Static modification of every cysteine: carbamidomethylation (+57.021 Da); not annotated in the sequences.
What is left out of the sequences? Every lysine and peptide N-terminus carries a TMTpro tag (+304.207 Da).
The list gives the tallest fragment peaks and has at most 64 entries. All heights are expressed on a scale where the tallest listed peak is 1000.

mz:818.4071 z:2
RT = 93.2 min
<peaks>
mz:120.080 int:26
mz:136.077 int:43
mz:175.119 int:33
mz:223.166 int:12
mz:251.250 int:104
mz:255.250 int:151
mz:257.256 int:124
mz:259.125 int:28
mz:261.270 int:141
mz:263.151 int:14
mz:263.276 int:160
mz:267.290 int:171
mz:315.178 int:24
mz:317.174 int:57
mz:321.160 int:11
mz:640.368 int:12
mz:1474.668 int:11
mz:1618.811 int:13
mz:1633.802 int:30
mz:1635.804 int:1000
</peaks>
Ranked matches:
#1 FSTWTNQEYR (prob. 0.60)
Observed mass: 1634.800 Da
Interpreted peaks: 120.080 (immonium F) | 136.077 (immonium Y) | 175.119 (y1) | 321.160 (y2-NH3) | 640.368 (b3) | 1635.804 (prec)

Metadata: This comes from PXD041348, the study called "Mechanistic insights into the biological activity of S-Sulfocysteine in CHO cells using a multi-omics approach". The sample is from Cricetulus griseus. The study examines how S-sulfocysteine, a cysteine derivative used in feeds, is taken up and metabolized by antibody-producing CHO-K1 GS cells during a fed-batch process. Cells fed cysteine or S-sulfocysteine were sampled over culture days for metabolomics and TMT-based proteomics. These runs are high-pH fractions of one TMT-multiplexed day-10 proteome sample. Sample conditions: run type: fraction series; strain: CHO-K1 GS; material: cells; extract: tryptic peptides, high pH reversed-phase fraction; fraction: fraction 3. The proteins underwent trypsin digestion. The instrument used was timsTOF Pro.